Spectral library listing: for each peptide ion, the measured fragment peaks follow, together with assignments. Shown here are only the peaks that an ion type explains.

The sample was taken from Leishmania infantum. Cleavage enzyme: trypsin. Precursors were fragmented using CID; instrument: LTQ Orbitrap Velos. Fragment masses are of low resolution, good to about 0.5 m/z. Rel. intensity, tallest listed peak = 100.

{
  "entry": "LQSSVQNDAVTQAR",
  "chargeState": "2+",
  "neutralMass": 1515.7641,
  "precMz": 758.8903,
  "x": [242.22, 246.27, 329.34, 374.29, 475.27, 476.27, 497.26, 515.26, 574.31, 575.30, 625.33, 638.48, 643.32, 645.40, 646.37, 702.32, 750.22, 872.53, 874.51, 875.50, 943.53, 985.52, 986.58, 1002.59, 1003.57, 1024.58, 1025.51, 1026.62, 1042.57, 1043.59, 1101.64, 1102.62, 1143.60, 1188.62, 1189.64, 1258.66, 1271.64, 1275.65, 1276.63, 1342.67, 1343.73],
  "abundance": [12, 6, 5, 10, 91, 23, 12, 12, 21, 7, 5, 26, 8, 31, 11, 6, 100, 13, 48, 20, 8, 10, 5, 86, 44, 10, 22, 7, 35, 17, 18, 14, 6, 24, 18, 8, 8, 82, 55, 10, 5],
  "ion": ["b2", "y2", "b3", "y3", "y4", "y4 M+1", "b5-H2O", "b5", "y5", "y5 M+1", "b6-H2O", "y12^2+", "b6", "y6", "y6 M+1", "y13^2+", "prec-H2O^2+", "b8", "y8", "y8 M+1", "b9", "y9-NH3", "y9-NH3 M+1", "y9", "y9 M+1", "b10-H2O", "b10-NH3", "b10-NH3 M+1", "b10", "b10 M+1", "y10", "y10 M+1", "b11", "y11", "y11 M+1", "y12-NH3", "b12", "y12", "y12 M+1", "b13", "b13 M+1"]
}
Certainty: 99%

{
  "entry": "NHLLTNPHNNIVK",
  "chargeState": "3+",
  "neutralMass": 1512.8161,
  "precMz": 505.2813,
  "x": [252.17, 359.29, 411.47, 575.43, 632.04, 635.00, 684.57],
  "abundance": [17, 28, 41, 45, 100, 30, 22],
  "ion": ["b2", "y3", "y7^2+", "y10^2+", "y11^2+", "b11^2+", "b12^2+"]
}
Certainty: 99%

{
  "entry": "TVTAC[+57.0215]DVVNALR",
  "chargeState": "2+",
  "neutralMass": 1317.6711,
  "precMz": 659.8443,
  "x": [201.17, 284.28, 288.27, 302.37, 355.24, 359.32, 473.34, 515.41, 560.13, 572.40, 648.39, 671.54, 729.43, 730.40, 731.48, 747.42, 786.55, 828.49, 829.45, 830.53, 846.46, 946.65, 1014.57, 1017.68, 1118.61, 1127.64, 1128.70, 1144.67],
  "abundance": [3, 3, 7, 4, 5, 8, 28, 3, 100, 18, 4, 4, 5, 10, 3, 4, 11, 6, 11, 4, 8, 14, 2, 5, 9, 7, 4, 4],
  "ion": ["b2", "b3-H2O", "y2", "b3", "b4-H2O", "y3", "y4", "b5-H2O", "y10^2+", "y5", "b6", "y6", "b7-H2O", "b7-NH3", "b7-NH3 M+1", "b7", "y7", "b8-H2O", "b8-NH3", "b8-NH3 M+1", "b8", "y8", "b10-NH3", "y9", "y10", "b11-NH3", "b11-NH3 M+1", "b11"]
}
Certainty: 99%

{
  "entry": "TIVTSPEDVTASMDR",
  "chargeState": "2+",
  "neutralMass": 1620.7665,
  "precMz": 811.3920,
  "x": [484.33, 508.23, 604.44, 662.38, 680.44, 704.58, 779.55, 802.21, 1120.55, 1121.56, 1207.61, 1208.58, 1308.63, 1309.64, 1407.76, 1408.82],
  "abundance": [15, 12, 7, 7, 20, 46, 11, 34, 100, 47, 28, 16, 34, 17, 12, 7],
  "ion": ["b5-H2O", "y4", "y11^2+", "y6-H2O", "y6", "y13^2+", "y7", "prec-H2O^2+", "y10", "y10 M+1", "y11", "y11 M+1", "y12", "y12 M+1", "y13", "y13 M+1"]
}
Certainty: 99%

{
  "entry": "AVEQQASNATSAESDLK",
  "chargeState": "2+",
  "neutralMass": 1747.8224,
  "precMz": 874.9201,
  "x": [462.22, 556.38, 591.26, 627.26, 662.45, 714.34, 725.43, 749.47, 750.41, 790.05, 800.53, 811.47, 812.40, 828.44, 850.52, 851.44, 899.49, 921.57, 1000.56, 1035.59, 1036.55, 1122.61, 1123.66, 1193.56, 1194.67, 1287.63, 1321.72],
  "abundance": [30, 24, 22, 26, 40, 23, 19, 78, 17, 33, 19, 25, 17, 18, 47, 18, 34, 44, 19, 46, 20, 100, 56, 70, 47, 44, 33],
  "ion": ["y4", "b5", "y5", "b6", "y6", "b7", "y14^2+", "y7", "y7 M+1", "y15^2+", "a8", "b8-NH3", "b8-NH3 M+1", "b8", "y8", "y8 M+1", "b9", "y9", "b10", "y10", "y10 M+1", "y11", "y11 M+1", "y12", "y12 M+1", "b13", "y13"]
}
Certainty: 99%

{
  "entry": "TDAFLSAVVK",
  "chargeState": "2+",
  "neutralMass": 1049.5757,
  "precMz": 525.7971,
  "x": [217.09, 288.29, 345.39, 407.30, 435.36, 503.56, 616.41, 763.60, 764.57, 834.61, 835.71],
  "abundance": [30, 29, 22, 21, 32, 100, 100, 57, 28, 94, 42],
  "ion": ["b2", "b3", "y3", "a4", "b4", "y5", "y6", "y7", "y7 M+1", "y8", "y8 M+1"]
}
Certainty: 95%